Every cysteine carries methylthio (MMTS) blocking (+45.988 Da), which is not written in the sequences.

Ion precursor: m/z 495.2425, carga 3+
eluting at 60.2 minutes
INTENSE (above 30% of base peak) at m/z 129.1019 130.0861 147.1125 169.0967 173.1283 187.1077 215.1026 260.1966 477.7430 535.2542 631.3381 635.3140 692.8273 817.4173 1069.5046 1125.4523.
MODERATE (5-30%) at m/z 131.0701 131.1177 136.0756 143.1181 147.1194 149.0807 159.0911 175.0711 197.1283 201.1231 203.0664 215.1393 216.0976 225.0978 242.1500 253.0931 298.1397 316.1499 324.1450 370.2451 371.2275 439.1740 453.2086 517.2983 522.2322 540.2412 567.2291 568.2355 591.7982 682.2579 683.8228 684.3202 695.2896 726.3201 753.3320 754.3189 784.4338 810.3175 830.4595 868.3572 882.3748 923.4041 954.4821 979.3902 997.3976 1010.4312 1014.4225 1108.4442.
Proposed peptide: VDSIN[+0.9840]HWNEQIK
Estimated confidence: firm, 99%
Modifications: deamidation on N5
Monoisotopic mass: 1482.7103 Da
Precursor error: -3.1 ppm
Explained intensity: 69%
Observed mass: 1482.706 Da
Explained peaks:
y1-H2O 129.1019
y1-NH3 130.0861
y1 147.1125
imm. W 159.0911
int SI-CO 173.1283
int DS-CO 175.0711
a2 187.1077
int SI 201.1231
int DS 203.0664
b2 215.1026
int N[+0.9840]H-CO 225.0978
int QI 242.1500
int N[+0.9840]H 253.0931
y2 260.1966
int DSI-H2O 298.1397
int DSI 316.1499
int HW 324.1450
y3-H2O 370.2451
y3-NH3 371.2275
int N[+0.9840]HW 439.1740
int SIN[+0.9840]H 453.2086
y7 2+ 477.7430
y4 517.2983
y8 2+ 535.2542
int HWNE 567.2291
y9 2+ 591.7982
y5 631.3381
y10 2+ 635.3140
y11-H2O 2+ 683.8228
y11-NH3 2+ 684.3202
y11 2+ 692.8273
y6 817.4173
y7 954.4821
y8 1069.5046

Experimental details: Source species: Marchantia polymorpha. Digestion: trypsin. Spectra were recorded on Orbitrap Exploris 480 using HCD fragmentation.